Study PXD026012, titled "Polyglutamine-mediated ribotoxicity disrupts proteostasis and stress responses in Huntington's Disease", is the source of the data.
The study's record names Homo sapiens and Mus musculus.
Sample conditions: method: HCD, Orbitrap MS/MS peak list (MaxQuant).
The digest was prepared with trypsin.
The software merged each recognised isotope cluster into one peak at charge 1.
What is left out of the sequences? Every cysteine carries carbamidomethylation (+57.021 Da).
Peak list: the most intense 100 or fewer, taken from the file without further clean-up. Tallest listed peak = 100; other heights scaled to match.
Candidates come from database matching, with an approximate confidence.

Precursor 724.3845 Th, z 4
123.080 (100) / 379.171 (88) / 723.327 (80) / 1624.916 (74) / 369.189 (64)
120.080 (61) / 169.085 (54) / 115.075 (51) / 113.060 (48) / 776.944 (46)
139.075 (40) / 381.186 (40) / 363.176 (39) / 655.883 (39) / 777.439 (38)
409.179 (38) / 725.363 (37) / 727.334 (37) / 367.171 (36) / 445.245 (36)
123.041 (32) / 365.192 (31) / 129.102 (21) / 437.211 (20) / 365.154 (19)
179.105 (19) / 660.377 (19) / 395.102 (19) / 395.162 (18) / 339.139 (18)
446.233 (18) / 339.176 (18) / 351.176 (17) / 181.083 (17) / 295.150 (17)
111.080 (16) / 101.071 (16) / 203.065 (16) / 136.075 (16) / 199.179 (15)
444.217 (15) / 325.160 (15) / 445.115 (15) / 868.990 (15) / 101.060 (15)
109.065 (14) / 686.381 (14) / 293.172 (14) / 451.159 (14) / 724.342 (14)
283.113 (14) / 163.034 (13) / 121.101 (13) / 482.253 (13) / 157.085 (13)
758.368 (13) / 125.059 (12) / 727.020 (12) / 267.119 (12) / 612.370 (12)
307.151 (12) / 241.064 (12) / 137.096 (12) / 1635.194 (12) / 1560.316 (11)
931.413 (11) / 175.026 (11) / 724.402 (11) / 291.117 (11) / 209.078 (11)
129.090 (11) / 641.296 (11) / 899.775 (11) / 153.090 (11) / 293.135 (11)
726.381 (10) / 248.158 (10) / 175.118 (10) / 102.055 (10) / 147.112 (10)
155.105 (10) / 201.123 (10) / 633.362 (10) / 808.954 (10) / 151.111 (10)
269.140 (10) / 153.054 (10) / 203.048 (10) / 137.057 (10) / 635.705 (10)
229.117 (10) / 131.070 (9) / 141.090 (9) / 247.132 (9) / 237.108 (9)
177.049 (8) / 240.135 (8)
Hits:
1. KQEIIKVTEQLIEAINNGDFEAYTK	fairly high, 90%
PTMs: none
Formula: C129H208N32O43
Monoisotopic mass: 2893.5073 Da
Explained intensity: 17%
Cleavages seen: 7 of 24
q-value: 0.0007
Measured neutral mass: 2893.509 Da
Fragment ions: 101.071 is imm(Q); 102.055 is imm(E); 120.080 is b2-H2O^2; 129.102 is y1-H2O; 136.075 is imm(Y); 147.112 is y1; 240.135 is b2-NH3; 248.158 is y2; 482.253 is y4; 612.370 is b5; 655.883 is b11^2; 727.334 is y13-H2O^2; 758.368 is y6; 776.944 is b13^2; 777.439 is b13^2 iso1